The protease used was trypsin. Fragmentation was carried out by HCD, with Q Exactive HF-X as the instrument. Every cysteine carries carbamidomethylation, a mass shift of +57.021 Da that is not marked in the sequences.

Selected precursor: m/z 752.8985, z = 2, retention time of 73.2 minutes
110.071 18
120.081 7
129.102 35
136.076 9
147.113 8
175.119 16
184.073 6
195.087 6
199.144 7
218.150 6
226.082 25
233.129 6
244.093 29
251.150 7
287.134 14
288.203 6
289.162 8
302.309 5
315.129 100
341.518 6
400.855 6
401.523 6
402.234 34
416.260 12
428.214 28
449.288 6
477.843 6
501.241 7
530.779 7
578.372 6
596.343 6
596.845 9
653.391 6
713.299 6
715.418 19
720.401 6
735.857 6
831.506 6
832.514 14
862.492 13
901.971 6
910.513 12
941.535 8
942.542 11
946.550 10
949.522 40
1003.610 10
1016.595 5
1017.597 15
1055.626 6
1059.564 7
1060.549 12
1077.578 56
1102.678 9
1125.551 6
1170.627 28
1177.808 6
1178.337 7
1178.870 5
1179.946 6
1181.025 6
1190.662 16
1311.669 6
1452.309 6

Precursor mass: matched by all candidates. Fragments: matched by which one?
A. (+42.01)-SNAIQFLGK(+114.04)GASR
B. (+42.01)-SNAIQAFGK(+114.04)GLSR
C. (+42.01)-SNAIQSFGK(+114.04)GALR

Chosen: C ((+42.01)-SNAIQSFGK(+114.04)GALR).

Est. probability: 99%
Interpreted peaks:
175.119: y1
288.203: y2
416.260: y4
715.418: y6
862.492: y7
949.522: y8
1077.578: y9
1190.662: y10
244.093: b2
315.129: b3
428.214: b4
1059.564: y9-H2O
1060.549: y9-NH3
530.779: y9-NH3(2+)
226.082: b2-H2O
287.134: a3
120.081: imm F